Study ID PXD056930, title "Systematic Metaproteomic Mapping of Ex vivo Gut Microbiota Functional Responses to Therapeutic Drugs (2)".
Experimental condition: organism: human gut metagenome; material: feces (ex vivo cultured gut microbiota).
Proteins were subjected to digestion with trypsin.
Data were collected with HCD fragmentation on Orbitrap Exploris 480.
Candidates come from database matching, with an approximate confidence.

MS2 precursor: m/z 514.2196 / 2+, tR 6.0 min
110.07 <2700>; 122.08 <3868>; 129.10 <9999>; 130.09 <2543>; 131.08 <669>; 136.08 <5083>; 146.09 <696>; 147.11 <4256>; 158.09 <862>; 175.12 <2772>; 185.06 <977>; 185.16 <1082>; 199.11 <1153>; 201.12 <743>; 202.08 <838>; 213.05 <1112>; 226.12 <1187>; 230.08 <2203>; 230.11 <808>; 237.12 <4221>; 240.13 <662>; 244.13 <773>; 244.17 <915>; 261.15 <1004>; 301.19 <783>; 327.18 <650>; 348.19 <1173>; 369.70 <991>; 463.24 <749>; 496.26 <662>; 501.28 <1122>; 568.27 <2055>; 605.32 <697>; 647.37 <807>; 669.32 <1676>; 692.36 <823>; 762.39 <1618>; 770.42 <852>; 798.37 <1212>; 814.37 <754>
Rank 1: DNETGYSNK (0.99)
Mods: none | Formula: C41H62N12O19 | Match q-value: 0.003 | Cleavage: one end was not made by the enzyme | Residues whose order the peaks leave open: D1-N2, G5-Y6
Peaks accounted for:
y1 147.11
y2 261.15
y3 348.19
y5 568.27
y6 669.32
y7 798.37
b2 230.08
y1-18 129.10
y1-17 130.09
y2-17 244.13
b2-17 213.05
a2 202.08
imm(Y) 136.08